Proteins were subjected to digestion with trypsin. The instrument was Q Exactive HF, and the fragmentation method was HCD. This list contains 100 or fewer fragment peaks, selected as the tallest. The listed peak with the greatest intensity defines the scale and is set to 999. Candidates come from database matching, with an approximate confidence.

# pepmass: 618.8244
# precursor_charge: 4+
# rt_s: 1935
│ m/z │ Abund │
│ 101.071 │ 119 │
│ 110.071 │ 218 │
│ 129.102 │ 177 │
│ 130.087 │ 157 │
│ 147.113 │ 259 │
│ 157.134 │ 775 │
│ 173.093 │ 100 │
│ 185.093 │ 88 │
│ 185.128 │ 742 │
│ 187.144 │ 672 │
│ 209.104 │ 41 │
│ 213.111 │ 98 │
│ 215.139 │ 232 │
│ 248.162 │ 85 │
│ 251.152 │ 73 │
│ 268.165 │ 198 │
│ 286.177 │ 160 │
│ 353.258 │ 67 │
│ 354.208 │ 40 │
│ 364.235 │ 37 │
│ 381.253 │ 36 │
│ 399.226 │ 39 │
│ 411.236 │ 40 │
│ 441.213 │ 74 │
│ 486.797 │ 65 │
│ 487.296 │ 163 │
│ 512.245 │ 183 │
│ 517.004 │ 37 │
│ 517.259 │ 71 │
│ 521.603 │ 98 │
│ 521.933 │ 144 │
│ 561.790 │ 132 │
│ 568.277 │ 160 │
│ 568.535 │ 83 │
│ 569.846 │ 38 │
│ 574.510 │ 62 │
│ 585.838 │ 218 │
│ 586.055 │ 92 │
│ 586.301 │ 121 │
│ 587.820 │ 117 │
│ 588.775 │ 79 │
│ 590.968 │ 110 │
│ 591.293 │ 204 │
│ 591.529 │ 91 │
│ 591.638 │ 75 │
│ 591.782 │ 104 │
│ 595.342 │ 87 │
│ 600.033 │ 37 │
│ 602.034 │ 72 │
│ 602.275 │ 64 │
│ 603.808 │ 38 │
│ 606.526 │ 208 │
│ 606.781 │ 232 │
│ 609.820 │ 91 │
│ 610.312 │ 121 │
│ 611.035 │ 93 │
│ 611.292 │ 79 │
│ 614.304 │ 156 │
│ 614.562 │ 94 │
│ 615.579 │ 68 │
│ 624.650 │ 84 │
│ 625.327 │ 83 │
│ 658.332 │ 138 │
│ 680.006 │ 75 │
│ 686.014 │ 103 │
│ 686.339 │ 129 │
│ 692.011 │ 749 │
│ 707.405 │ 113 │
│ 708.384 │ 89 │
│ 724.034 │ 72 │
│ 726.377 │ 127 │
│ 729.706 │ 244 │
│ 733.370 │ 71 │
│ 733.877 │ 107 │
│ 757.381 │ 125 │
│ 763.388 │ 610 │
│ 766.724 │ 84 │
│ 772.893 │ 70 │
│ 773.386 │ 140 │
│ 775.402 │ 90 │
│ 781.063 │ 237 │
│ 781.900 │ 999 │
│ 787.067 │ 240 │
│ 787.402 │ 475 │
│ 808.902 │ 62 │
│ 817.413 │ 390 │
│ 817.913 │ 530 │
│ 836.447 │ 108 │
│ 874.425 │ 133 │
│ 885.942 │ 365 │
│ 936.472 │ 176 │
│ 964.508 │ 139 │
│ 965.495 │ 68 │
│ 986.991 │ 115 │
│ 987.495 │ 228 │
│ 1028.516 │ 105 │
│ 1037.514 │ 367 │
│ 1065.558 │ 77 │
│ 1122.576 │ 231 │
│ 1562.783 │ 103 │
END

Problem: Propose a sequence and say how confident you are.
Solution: IATITTTHAPSQQGTQETRTTTK (0.99)

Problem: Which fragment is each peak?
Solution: immonium Q at 101.071, immonium H at 110.071, y1-H2O at 129.102, y1-NH3 at 130.087, y1 at 147.113, a2 at 157.134, int. AT at 173.093, int. PS at 185.093, b2 at 185.128, int. TI-CO at 187.144, int. HA at 209.104, int. TI at 215.139, y2 at 248.162, b3-H2O at 268.165, b3 at 286.177, y6^2 at 354.208, b4-H2O at 381.253, b8-H2O^2 at 411.236, int. TTTH at 441.213, y14^3 at 521.603, y14^3+i at 521.933, y10^2 at 561.790, y16^3 at 590.968, precursor-NH3^4 at 614.562, y17^3 at 624.650, y18^3 at 658.332, y19^3 at 692.011, y6 at 707.405, y20^3 at 729.706, y13^2 at 733.370, y13^2+i at 733.877, y21^3 at 763.388, y14-H2O^2 at 772.893, y14-NH3^2 at 773.386, y14^2 at 781.900, y22^3 at 787.067, y22^3+i at 787.402, y15-NH3^2 at 808.902, y15^2 at 817.413, y15^2+i at 817.913, y7 at 836.447, b17-H2O^2 at 874.425, y16^2 at 885.942, y17^2 at 936.472, y8 at 964.508, y18^2 at 986.991, y18^2+i at 987.495, y19-H2O^2 at 1028.516, y19^2 at 1037.514, y9 at 1065.558, y10 at 1122.576, y14 at 1562.783

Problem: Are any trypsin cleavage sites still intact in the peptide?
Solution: 1: after R19.

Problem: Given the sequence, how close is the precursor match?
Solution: +2.8 ppm, based on a calculated m/z of 618.8227.

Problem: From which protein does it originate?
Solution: Membrane-associated guanylate kinase, WW and PDZ domain-containing protein 1 (Magi1, Q6RHR9), residues 1088 to 1110.

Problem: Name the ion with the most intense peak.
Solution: The ion observed at m/z 781.900 is y14^2. It represents the last 14 residues (PSQQGTQETRTTTK), charge 2+.